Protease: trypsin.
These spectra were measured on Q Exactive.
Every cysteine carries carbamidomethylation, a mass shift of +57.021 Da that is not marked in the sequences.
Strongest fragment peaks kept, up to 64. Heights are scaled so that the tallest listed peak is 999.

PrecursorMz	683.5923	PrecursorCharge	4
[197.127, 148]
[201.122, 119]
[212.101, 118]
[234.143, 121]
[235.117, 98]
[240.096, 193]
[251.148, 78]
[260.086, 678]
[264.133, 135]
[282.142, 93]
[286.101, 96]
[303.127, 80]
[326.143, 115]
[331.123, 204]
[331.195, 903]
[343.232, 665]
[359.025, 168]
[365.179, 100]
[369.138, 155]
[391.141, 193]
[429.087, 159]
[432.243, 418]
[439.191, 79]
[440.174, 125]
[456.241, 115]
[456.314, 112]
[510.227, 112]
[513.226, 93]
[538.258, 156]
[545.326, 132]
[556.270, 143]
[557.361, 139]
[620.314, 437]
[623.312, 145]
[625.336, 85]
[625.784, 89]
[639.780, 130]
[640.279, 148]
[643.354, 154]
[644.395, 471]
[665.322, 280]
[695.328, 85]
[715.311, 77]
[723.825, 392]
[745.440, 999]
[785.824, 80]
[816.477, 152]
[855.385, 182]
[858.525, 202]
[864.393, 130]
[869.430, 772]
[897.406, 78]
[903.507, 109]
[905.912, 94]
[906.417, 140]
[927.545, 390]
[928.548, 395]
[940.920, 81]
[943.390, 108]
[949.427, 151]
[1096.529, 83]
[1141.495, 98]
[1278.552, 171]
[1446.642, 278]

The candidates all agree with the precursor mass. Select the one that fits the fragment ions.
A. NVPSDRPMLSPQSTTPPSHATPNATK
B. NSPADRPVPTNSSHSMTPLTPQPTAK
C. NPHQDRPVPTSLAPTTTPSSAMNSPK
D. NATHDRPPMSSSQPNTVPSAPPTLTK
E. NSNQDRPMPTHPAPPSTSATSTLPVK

E; NSNQDRPMPTHPAPPSTSATSTLPVK.

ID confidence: very high, 99%
Marked peaks: y3 (343.232), y4 (456.314), y5 (557.361), y6 (644.395), y7 (745.440), y8 (816.477), y9 (903.507), y13^2 (643.354), b6 (715.311), b8 (943.390), b10 (1141.495), b11 (1278.552), b11^2 (639.780), b13 (1446.642), b13^2 (723.825), b16^2 (864.393), b16-H2O^2 (855.385), b17-H2O^2 (905.912), b18-H2O^2 (949.427), internal PPS-H2O (264.133), internal PPS (282.142), b11^2 13C (640.279), b17-H2O^2 13C (906.417)